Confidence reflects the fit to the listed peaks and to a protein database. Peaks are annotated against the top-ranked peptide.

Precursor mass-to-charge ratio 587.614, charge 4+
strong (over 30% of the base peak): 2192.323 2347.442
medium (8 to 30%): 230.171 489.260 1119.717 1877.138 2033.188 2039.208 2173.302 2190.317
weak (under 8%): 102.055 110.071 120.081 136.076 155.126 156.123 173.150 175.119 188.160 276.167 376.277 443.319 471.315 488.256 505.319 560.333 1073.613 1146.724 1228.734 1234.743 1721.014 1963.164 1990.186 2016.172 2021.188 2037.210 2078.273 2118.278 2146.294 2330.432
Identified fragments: 376.277 (y1); 505.319 (y2); 1119.717 (y6); 1234.743 (y7); 1877.138 (y11); 471.315 (b2); 1228.734 (b7); 443.319 (a2); 2347.442 (precursor); 102.055 (Imm-E); 230.171 (whole tag)
Ranked matches: {"[+42.0106]-AK[+229.1629]PTSK[+229.1629]DSGLK[+229.1629]EK[+229.1629]": "90%"}
Calculated mass: 2346.4294 Da | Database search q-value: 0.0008 | Source protein: Tuberin (TSC2, P49815) | Location: 2-14 | Species: Homo sapiens | Neutral mass: 2346.427 Da | Stretches of unproven order: A1-K2, P3-K6, S8-K11

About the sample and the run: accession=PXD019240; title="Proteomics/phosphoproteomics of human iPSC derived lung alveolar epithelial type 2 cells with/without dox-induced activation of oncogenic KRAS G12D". Sample: Homo sapiens. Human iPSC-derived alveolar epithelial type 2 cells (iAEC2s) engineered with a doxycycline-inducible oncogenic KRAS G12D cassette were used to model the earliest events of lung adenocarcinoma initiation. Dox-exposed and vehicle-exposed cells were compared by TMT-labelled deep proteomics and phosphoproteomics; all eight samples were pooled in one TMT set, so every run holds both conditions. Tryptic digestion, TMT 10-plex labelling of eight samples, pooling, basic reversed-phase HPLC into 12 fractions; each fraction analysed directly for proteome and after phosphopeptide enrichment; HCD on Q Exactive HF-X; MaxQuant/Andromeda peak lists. Sample conditions: strain: iPSC line with NKX2-1 GFP and SFTPC tdTomato reporters; material: iPSC-derived alveolar epithelial type 2 cells; genotype: doxycycline-inducible KRAS G12D in AAVS1; extract: whole proteome; tmt mix: doxycycline vs vehicle. Proteins were digested with trypsin. Mass spectrometer: Q Exactive HF-X. Where isotope peaks gave a fragment's charge, it was converted to its singly charged m/z.